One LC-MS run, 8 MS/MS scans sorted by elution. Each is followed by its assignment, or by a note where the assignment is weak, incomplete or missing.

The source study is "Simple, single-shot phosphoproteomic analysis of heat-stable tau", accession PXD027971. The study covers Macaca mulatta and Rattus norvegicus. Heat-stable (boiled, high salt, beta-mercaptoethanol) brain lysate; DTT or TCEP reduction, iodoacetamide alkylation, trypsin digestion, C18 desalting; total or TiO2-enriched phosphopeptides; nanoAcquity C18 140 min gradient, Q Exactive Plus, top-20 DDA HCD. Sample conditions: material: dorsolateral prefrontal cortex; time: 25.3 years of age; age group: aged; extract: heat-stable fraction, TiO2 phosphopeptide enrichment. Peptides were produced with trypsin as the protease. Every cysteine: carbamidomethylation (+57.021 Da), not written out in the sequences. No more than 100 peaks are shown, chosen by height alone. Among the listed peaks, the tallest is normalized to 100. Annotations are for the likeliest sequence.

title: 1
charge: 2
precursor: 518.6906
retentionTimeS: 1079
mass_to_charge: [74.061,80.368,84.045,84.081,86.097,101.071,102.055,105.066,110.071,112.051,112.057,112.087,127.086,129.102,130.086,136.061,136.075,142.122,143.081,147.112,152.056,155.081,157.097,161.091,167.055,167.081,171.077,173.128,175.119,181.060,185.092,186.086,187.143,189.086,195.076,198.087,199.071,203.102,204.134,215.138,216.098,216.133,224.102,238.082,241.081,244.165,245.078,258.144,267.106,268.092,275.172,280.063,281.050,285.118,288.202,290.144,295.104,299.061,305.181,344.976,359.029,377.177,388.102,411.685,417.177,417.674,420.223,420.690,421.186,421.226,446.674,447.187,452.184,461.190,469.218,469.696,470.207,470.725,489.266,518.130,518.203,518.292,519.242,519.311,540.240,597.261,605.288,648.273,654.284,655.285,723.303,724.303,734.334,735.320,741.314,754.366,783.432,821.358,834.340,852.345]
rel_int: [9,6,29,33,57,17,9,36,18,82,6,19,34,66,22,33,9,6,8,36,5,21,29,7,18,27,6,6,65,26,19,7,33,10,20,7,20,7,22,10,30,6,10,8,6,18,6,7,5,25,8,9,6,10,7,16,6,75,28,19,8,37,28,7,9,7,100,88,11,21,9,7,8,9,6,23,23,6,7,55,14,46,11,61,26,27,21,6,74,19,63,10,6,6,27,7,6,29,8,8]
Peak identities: 175.119: y1, 290.144: y2, 377.177: y3, 540.240: y4, 597.261: y5, 654.284: y6, 216.098: b2, 723.303: y7-98, 198.087: b2-18, 199.071: b2-17, 285.118: b3-98, 469.696: prec-98^2, 84.045: immonium Q-17, 101.071: immonium Q, 112.087: immonium R-17, 136.075: immonium Y, 655.285: y6 M+1, 724.303: y7-98 M+1
Top hit: SQS(+79.97)GGYSDR [75%]; or S(+79.97)QSGGYSDR [20%]
The site of the modification is ambiguous.

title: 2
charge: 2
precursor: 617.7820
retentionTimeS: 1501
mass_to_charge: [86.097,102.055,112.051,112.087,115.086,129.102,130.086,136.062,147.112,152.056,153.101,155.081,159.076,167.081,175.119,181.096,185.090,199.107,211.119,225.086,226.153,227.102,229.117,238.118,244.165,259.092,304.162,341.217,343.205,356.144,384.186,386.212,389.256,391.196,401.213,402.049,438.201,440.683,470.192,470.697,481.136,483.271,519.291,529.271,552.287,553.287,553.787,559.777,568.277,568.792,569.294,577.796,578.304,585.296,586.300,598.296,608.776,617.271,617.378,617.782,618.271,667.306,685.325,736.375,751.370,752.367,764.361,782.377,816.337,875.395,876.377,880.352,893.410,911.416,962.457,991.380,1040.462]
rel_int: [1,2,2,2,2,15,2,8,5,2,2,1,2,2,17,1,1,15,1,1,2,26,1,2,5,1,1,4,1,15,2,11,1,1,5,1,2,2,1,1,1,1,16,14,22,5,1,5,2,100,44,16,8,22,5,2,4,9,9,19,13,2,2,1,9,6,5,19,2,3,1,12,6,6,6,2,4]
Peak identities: 175.119: y1, 304.162: y2, 401.213: y3, 585.296: y5, 159.076: b2, 386.212: b4, 483.271: b5, 384.186: y3-17, 568.277: y5-17, 751.370: y7-98, 552.287: b6-98, 736.375: b8-98, 816.337: b8-18, 962.457: b10-98, 568.792: prec-98^2, 608.776: prec-18^2, 617.782: prec^2, 167.081: PS-18 internal, 185.090: PS internal, 199.107: PE-28 internal, 227.102: PE internal, 102.055: immonium E, 112.087: immonium R-17, 553.287: b6-98 M+1, 569.294: prec-98^2 M+1, 586.300: y5 M+1, 752.367: y7-98 M+1
Top hit: SAARPS(+79.97)PSPER [99%]
Elemental formula: C47H80N17O20P; Theoretical neutral mass: 1233.5503 Da

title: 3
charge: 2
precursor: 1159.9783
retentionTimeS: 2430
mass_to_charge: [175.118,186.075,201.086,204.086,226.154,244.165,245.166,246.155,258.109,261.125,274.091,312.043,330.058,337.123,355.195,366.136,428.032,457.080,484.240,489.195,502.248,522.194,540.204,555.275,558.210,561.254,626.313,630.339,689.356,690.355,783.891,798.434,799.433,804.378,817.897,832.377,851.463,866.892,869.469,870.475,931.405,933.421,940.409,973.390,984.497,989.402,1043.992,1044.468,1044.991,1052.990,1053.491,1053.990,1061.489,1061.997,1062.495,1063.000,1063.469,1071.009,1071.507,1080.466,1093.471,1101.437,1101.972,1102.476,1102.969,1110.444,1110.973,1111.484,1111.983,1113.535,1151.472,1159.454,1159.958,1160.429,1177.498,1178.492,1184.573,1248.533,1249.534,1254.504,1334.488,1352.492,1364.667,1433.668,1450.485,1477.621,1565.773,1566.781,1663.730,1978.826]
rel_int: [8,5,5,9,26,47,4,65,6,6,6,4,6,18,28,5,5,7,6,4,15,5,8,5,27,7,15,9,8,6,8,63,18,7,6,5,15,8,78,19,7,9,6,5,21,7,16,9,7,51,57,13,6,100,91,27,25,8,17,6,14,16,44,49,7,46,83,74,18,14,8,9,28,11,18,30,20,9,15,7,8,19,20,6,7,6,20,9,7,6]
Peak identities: 244.165: y2, 502.248: y4, 630.339: y5, 798.434: y7, 869.469: y8, 984.497: y9, 1113.535: y10, 1184.573: y11, 1663.730: y15, 832.377: y15^2, 489.195: b5, 1450.485: b13, 226.154: y2-18, 355.195: y3-18, 484.240: y4-18, 851.463: y8-18, 1565.773: y15-98, 866.892: y16-98^2, 558.210: b6-98, 1352.492: b13-98, 989.402: b19-98^2, 1110.973: prec-98^2, 201.086: AE internal, 555.275: PAKEE internal, 245.166: y2 M+1, 799.433: y7 M+1, 870.475: y8 M+1, 1111.484: prec-98^2 M+1, 1111.983: prec-98^2 M+2, 1566.781: y15-98 M+1
Top hit: ASTDNS(+79.97)PS(+79.97)SKAEDAPAKEEPK [50%]; or ASTDNS(+79.97)PSS(+79.97)KAEDAPAKEEPK [45%]
The site of the modification is ambiguous.

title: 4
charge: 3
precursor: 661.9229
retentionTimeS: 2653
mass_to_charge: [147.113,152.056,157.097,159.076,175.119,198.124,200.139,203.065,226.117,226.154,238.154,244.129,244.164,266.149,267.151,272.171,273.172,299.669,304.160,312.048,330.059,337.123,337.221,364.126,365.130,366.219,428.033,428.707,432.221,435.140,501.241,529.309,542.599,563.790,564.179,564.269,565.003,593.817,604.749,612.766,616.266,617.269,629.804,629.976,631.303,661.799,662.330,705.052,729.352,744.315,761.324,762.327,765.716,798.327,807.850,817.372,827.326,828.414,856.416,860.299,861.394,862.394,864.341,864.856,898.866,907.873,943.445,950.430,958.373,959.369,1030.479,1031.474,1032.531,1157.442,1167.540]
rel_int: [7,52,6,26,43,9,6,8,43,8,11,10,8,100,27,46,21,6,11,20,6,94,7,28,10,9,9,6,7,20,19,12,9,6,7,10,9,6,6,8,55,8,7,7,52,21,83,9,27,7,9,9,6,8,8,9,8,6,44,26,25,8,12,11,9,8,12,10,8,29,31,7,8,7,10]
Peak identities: 175.119: y1, 304.160: y2, 432.221: y3, 827.326: y6, 798.327: y13^2, 159.076: b2, 1157.442: b11, 501.241: y4-98, 616.266: y5-98, 729.352: y6-98, 828.414: y7-98, 943.445: y8-98, 1030.479: y9-98, 1167.540: y10-98, 907.873: y16-98^2, 617.269: y5-98 M+1, 1031.474: y9-98 M+1
Top hit: ASDDSNEHSDVIDS(+79.97)QER [99%]
Elemental formula: C73H115N24O39P; Theoretical neutral mass: 1982.7491 Da; Protein's organism: Macaca mulatta

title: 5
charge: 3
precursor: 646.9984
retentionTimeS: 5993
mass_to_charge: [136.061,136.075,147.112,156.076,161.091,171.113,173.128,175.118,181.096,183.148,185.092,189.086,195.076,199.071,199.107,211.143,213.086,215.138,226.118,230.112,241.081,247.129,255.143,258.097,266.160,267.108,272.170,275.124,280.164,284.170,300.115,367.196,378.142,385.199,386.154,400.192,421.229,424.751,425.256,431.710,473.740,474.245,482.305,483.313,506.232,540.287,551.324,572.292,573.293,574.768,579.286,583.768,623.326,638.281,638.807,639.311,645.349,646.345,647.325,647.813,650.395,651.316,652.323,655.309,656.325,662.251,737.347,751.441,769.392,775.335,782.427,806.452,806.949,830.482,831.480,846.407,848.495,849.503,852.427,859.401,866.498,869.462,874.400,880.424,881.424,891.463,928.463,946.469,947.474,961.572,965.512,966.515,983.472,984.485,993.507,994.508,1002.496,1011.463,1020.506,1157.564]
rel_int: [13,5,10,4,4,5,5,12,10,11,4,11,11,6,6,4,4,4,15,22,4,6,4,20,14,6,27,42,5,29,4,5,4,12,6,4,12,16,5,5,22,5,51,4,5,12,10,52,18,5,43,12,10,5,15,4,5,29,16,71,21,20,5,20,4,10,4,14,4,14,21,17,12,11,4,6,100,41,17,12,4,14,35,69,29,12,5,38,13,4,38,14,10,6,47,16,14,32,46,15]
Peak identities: 175.118: y1, 272.170: y2, 482.305: y4, 946.469: y8, 473.740: y8^2, 230.112: b2, 540.287: b5, 655.309: b6, 880.424: b8, 993.507: b9, 255.143: y2-17, 551.324: y5-98, 650.395: y6-98, 751.441: y7-98, 848.495: y8-98, 928.463: y8-18, 424.751: y8-98^2, 961.572: y9-98, 769.392: y13-18^2, 806.452: y15-98^2, 213.086: b2-17, 638.281: b6-17, 431.710: b8-18^2, 852.427: a8, 965.512: a9, 378.142: S(+79.97)PL internal, 425.256: y8-98^2 M+1, 474.245: y8^2 M+1, 483.313: y4 M+1, 806.949: y15-98^2 M+1, 849.503: y8-98 M+1, 881.424: b8 M+1, 947.474: y8 M+1, 966.515: a9 M+1, 994.508: b9 M+1
Top hit: TQGPRDPQLPTVS(+79.97)PLPR [99%]
Elemental formula: C81H136N25O28P; Theoretical neutral mass: 1937.9724 Da
Further peaks fit a co-eluting peptide: HHEEEIVHHK, charge 2, m/z 647.82; its peaks: 147.112: y1, 275.124: b2, 284.170: y2, 421.229: y3, 662.251: b5, 775.335: b6, 874.400: b7, 891.463: y7, 1011.463: b8, 1020.506: y8, 1157.564: y9

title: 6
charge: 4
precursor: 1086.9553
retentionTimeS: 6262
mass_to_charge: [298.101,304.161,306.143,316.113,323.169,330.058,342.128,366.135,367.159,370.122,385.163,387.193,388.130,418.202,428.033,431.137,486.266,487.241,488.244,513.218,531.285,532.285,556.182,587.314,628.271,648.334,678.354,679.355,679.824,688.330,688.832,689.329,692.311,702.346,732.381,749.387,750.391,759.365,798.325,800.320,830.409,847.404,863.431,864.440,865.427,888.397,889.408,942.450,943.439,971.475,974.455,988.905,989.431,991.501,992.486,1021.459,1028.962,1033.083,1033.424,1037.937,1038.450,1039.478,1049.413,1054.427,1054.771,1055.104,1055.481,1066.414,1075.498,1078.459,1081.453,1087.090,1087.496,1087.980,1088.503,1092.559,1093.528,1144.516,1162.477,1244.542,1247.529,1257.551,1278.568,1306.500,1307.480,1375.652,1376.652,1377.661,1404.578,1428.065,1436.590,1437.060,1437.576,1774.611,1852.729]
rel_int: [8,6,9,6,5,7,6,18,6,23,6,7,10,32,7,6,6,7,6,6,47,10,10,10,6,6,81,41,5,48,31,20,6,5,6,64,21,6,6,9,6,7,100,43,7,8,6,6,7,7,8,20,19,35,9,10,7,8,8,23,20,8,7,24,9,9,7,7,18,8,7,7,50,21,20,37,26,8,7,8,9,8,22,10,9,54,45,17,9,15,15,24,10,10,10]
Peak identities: 304.161: y2, 418.202: y3, 531.285: y4, 678.354: y5, 749.387: y6, 863.431: y7, 991.501: y8, 1375.652: y12, 688.330: y12^2, 942.450: y16^2, 1247.529: y21^2, 388.130: b3, 974.455: y8-17, 487.241: y8-18^2, 1075.498: y9-17, 679.824: y12-17^2, 370.122: b3-18, 556.182: b5-18, 1436.590: b25-98^2, 298.101: EEG-18 internal, 316.113: EEG internal, 532.285: y4 M+1, 679.355: y5 M+1, 688.832: y12^2 M+1, 689.329: y12^2 M+2, 750.391: y6 M+1, 864.440: y7 M+1, 1376.652: y12 M+1, 1377.661: y12 M+2
Top hit: EEEEGENYQKGEQGEDGS(+79.97)EEKHLEEPGETQNAFLNER [80%]; or EEEEGENY(+79.97)QKGEQGEDGSEEKHLEEPGETQNAFLNER [10%]
The site of the modification is ambiguous.

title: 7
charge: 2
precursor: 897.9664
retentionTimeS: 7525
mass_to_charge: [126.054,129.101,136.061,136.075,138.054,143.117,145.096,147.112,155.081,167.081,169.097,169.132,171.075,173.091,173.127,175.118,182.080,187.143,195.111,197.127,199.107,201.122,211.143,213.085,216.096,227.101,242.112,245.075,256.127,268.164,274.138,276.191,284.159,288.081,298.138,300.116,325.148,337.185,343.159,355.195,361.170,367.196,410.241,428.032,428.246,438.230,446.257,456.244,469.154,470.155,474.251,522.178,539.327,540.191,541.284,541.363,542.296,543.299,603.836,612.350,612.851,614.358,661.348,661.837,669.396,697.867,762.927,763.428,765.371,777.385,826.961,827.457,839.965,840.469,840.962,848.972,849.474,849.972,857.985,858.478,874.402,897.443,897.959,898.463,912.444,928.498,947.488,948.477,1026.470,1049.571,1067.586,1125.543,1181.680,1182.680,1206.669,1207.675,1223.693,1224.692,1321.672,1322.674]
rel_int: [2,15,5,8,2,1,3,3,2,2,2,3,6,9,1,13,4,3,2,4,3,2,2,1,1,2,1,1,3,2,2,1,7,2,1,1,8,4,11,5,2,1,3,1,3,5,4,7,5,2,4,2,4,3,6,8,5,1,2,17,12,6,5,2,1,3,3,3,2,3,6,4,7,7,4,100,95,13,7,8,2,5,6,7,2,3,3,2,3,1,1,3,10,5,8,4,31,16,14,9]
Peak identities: 175.118: y1, 541.363: y4, 765.371: y6, 912.444: y7, 1026.470: y8, 1125.543: y9, 1321.672: y11, 661.348: y11^2, 173.091: b2, 274.138: b3, 361.170: b4, 474.251: b5, 928.498: y8-98, 1223.693: y11-98, 612.350: y11-98^2, 762.927: y14-98^2, 155.081: b2-18, 256.127: b3-18, 343.159: b4-18, 456.244: b5-18, 145.096: a2, 446.257: a5, 848.972: prec-98^2, 897.959: prec^2, 169.132: PV-28 internal, 173.127: SL-28 internal, 197.127: PV internal, 201.122: SL internal, 211.143: LP internal, 612.851: y11-98^2 M+1, 763.428: y14-98^2 M+1, 849.474: prec-98^2 M+1, 849.972: prec-98^2 M+2, 898.463: prec^2 M+1, 1224.692: y11-98 M+1, 1322.674: y11 M+1
Top hit: TATSLPVVNFGS(+79.97)PLRR [99%]
Elemental formula: C76H128N23O25P; Theoretical neutral mass: 1793.9189 Da

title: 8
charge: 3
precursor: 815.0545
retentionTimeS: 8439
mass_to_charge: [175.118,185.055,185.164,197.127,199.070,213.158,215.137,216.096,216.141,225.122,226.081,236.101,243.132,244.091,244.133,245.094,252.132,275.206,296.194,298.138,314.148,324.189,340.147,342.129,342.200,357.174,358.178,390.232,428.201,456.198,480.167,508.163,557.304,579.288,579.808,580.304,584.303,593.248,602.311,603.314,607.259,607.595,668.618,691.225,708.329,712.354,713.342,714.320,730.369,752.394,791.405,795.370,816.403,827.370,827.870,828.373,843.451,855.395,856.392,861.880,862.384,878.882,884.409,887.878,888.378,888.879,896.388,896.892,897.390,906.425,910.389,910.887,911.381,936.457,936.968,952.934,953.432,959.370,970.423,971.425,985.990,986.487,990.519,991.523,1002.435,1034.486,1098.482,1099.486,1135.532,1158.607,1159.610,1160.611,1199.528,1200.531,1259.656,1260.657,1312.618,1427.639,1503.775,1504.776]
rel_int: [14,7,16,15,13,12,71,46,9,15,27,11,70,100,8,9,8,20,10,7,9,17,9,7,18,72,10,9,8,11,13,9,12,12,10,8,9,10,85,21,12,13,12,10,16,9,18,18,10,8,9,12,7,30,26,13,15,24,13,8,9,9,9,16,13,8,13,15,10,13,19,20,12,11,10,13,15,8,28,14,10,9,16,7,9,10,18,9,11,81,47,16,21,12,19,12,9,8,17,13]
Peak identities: 275.206: y2, 390.232: y3, 602.311: y5, 730.369: y6, 843.451: y7, 990.519: y8, 1158.607: y10, 579.808: y10^2, 1259.656: y11, 1503.775: y13, 752.394: y13^2, 244.091: b2, 357.174: b3, 584.303: y5-18, 712.354: y6-18, 713.342: y6-17, 827.370: y14-17^2, 226.081: b2-18, 340.147: b3-17, 216.096: a2, 185.164: IV-28 internal, 213.158: IV internal, 215.137: EI-28 internal, 225.122: EI-18 internal, 243.132: EI internal, 324.189: EIV-18 internal, 342.200: EIV internal, 557.304: PAFLQ internal, 216.141: EI-28 internal M+1, 244.133: EI internal M+1, 245.094: b2 M+1, 358.178: b3 M+1, 580.304: y10^2 M+1, 603.314: y5 M+1, 827.870: y14-17^2 M+1, 828.373: y14-17^2 M+2, 991.523: y8 M+1, 1159.610: y10 M+1, 1160.611: y10 M+2, 1260.657: y11 M+1, 1504.776: y13 M+1
Top hit: NEIVTDTS(+79.97)PFTPAFLQPDDKK [80%]; or NEIVT(+79.97)DTSPFTPAFLQPDDKK [10%]; or NEIVTDT(+79.97)SPFTPAFLQPDDKK [5%]
The site of the modification is ambiguous.